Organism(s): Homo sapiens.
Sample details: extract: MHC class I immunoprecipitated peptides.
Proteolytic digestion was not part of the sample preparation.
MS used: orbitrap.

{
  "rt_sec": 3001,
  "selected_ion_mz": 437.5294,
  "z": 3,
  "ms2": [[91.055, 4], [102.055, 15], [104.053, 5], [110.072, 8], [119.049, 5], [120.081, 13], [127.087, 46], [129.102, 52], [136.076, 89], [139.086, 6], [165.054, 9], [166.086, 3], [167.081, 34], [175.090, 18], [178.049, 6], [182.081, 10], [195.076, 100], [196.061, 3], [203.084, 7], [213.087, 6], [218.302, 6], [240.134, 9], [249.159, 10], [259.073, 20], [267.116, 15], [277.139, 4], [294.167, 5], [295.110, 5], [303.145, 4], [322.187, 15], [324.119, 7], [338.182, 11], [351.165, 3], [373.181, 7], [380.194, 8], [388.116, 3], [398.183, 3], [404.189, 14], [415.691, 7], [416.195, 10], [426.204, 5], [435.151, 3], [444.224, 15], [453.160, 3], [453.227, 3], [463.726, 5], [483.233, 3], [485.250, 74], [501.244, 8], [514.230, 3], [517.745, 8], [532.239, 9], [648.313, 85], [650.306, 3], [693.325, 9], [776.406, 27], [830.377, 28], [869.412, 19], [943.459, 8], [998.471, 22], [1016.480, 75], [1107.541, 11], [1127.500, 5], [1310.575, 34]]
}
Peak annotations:
166.09  y1+
322.19  y2+
485.25  y3+
648.31  y4+
776.41  y5+
453.23  y6++
517.75  y7++
380.19  y5-NH3++
444.22  y6-H2O++
1016.48  y7-H2O+
213.09  b2-CH4SO+
259.07  b2-H2O+
388.12  b3-H2O+
102.06  a1+
416.20  parent-CH4SO+++
1310.58  parent+
483.23  int. YYR
104.05  imm(M)
120.08  imm(F)
136.08  imm(Y)
Rank 1: EM[+15.9949]EEKYYRF [0.99]
Mods: oxidation on M2
Calculated monoisotopic mass: 1309.5649 Da
Mass error: +1.1 ppm
Bonds covered: 7 of 8
Protein's organism: Homo sapiens
Neutral mass: 1309.566 Da
Order taken from the database: E1-M2